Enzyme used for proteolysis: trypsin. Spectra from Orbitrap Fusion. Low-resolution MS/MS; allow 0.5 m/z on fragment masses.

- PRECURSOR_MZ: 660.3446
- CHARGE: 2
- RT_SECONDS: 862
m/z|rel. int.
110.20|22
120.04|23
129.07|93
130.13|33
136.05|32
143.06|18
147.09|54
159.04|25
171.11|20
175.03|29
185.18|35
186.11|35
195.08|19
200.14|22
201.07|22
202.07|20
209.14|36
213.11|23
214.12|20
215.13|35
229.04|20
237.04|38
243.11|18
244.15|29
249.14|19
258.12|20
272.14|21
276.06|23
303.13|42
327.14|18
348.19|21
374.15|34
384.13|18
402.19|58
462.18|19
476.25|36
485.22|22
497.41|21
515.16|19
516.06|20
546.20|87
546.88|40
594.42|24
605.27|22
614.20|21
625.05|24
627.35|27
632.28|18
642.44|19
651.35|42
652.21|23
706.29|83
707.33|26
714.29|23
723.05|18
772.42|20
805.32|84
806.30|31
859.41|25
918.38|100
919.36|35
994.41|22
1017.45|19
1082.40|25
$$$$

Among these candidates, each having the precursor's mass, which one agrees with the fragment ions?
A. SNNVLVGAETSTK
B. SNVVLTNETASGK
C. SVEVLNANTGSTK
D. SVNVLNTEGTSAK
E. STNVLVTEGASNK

E.

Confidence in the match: 0.99
Identified fragments: {"y(1)-H2O": 129.07, "y(1)": 147.09, "b(2)-H2O": 171.11, "y(2)-H2O": 243.11, "y(2)-NH3": 244.15, "b(3)": 303.13, "y(3)": 348.19, "a(4)": 374.15, "b(4)-H2O": 384.13, "b(4)": 402.19, "y(5)": 476.25, "b(5)": 515.16, "y(6)": 605.27, "b(6)": 614.20, "precursor-H2O++": 651.35, "y(7)": 706.29, "y(7) isotope": 707.33, "y(8)": 805.32, "y(8) isotope": 806.30, "y(9)": 918.38, "y(9) isotope": 919.36, "y(10)": 1017.45}